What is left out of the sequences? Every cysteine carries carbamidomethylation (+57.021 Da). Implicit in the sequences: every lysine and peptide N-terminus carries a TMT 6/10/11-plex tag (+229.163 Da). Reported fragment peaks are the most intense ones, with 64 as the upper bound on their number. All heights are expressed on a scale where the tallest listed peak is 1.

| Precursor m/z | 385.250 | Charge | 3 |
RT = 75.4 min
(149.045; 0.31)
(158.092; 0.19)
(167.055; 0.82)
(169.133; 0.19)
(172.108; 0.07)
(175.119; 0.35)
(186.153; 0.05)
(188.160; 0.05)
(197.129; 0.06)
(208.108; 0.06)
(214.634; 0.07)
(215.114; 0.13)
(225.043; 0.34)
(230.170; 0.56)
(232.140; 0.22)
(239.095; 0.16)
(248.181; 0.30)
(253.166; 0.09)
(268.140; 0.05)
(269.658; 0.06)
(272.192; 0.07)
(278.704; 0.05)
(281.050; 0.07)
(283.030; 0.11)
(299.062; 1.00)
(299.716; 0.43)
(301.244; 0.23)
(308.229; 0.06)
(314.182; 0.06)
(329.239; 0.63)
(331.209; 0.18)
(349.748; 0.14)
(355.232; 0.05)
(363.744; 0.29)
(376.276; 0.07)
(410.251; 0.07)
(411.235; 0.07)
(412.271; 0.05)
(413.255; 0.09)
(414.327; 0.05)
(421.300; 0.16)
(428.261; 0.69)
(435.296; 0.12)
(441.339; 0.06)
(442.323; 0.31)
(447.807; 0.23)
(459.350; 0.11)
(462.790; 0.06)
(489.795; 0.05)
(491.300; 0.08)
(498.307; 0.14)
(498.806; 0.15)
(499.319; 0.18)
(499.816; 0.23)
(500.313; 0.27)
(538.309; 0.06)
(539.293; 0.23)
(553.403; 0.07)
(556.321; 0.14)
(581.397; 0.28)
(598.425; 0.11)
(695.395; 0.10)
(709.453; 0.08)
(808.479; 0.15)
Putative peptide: VIRQPVGR
Estimated probability: 99%
Lower-ranked matches: none in contention
Modified residues: only the fixed ones; Formula: C48[13C]4H93N16[15N]O12; Matched intensity: 51%; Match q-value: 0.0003; Measured neutral mass: 1152.728 Da; Order not fixed by the main ion series: none
Explained peaks: 428.261 [y4], 329.239 [b1], 230.170 [tag ion], 299.716 [b3^2], 175.119 [y1], 442.323 [b2], 363.744 [b4^2], 581.397 [b3-NH3], 539.293 [y5-NH3], 301.244 [a1], 232.140 [y2], 169.133 [internal PV-CO], 158.092 [y1-NH3], 331.209 [y3], 808.479 [y7-NH3], 556.321 [y5], 215.114 [y2-NH3], 598.425 [b3], 695.395 [y6-NH3], 413.255 [y7^2], 709.453 [b4-NH3], 214.634 [y4^2], 411.235 [y4-NH3], 410.251 [y4-H2O], 197.129 [internal PV], 314.182 [y3-NH3], 412.271 [b5^2], 414.327 [a2], 355.232 [b4-NH3^2]

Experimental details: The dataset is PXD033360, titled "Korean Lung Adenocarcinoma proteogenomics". Organism(s): Homo sapiens. Sample conditions: material: lung tissue; clinical group: never-smoker lung adenocarcinoma without EGFR or ALK alteration; extract: tryptic peptides, high-pH reversed-phase fraction, global proteome; fraction: 5. Enzymatic digestion was performed using trypsin. Instrument: Q Exactive, HCD.